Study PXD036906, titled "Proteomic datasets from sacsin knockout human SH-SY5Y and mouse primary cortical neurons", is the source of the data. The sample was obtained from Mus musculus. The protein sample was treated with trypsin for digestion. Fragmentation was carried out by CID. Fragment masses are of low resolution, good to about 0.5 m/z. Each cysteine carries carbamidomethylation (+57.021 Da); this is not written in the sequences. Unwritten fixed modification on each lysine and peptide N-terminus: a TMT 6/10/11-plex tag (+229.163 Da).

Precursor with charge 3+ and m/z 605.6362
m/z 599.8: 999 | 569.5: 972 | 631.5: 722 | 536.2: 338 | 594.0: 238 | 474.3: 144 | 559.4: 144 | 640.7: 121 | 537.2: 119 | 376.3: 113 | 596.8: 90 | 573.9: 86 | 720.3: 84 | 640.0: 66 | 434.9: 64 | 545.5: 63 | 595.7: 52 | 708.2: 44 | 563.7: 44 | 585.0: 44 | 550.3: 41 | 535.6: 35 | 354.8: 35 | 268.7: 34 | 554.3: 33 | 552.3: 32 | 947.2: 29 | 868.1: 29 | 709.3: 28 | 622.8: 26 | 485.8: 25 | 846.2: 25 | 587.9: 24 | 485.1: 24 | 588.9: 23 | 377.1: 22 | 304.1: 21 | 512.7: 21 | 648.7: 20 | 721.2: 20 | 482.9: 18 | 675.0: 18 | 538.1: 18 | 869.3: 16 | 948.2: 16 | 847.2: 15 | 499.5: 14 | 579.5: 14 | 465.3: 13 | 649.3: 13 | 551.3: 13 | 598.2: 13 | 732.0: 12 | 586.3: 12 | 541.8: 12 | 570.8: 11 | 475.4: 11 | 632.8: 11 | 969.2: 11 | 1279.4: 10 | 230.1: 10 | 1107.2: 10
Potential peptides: {"GPANYNTCTACK": "99%"}
Formula: C70[13C]8H125N19[15N]2O24S2; Monoisotopic mass: 1813.8857 Da; Precursor error: +0.6 ppm; Explained intensity: 75%; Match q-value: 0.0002; Protein match: Protein bassoon (Bsn, O88737); Protein positions: 477-488; Precursor neutral mass: 1813.887 Da; Residues the ladder does not order: G1-N4, Y5-N6
Peak assignments: 376.3 y1+ +K, 536.2 y2+ +C, 268.7 y2++, 304.1 y3++ +A, 354.8 y4++ +T, 434.9 y5++ +C, 485.1 y6++ +T, 569.5 b4+, 846.2 b6+ +YN, 947.2 b7+ +T, 474.3 b7++, 554.3 b8++ +C, 640.7 b10++ +TA, 720.3 b11++ +C, 552.3 b4-NH3+, 595.7 b9-H2O++, 631.5 b10-H2O++, 599.8 parent-H2O+++, 377.1 y1+ isotope, 537.2 y2+ isotope, 847.2 b6+ isotope, 948.2 b7+ isotope